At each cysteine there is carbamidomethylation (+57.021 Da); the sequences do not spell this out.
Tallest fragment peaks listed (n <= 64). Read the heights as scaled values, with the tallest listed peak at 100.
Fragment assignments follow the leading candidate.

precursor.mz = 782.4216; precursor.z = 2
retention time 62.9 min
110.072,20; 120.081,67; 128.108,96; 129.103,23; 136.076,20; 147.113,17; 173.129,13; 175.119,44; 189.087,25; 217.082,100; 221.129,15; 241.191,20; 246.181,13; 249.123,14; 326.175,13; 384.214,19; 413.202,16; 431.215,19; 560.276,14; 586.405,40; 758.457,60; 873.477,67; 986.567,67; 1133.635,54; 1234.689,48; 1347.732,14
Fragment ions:
y1 +R: 175.119
y5: 586.405
y7 +GD: 758.457
y8 +D: 873.477
y9 +I: 986.567
y10 +F: 1133.635
y11 +T: 1234.689
b2 +SE: 217.082
b4 +IT: 431.215
b4-H2O: 413.202
b5-H2O: 560.276
a2: 189.087
int. TF-CO: 221.129
int. TF: 249.123
F immonium: 120.081
Match: SEITFIDGDKGILR (99%)
Chemical formula: C69H114N18O23
Monoisotopic mass: 1562.8304 Da
Precursor mass error: -1.1 ppm
Bond coverage: 8 of 13
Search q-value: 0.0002
Residues the ladder does not order: S1-E2, G8-D9, K10-L13

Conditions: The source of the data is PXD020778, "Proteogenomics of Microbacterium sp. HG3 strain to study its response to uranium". The sample material stems from Microbacterium sp. Sample details: strain: HG3. The proteins were cleaved with trypsin. Instrument = Q Exactive HF.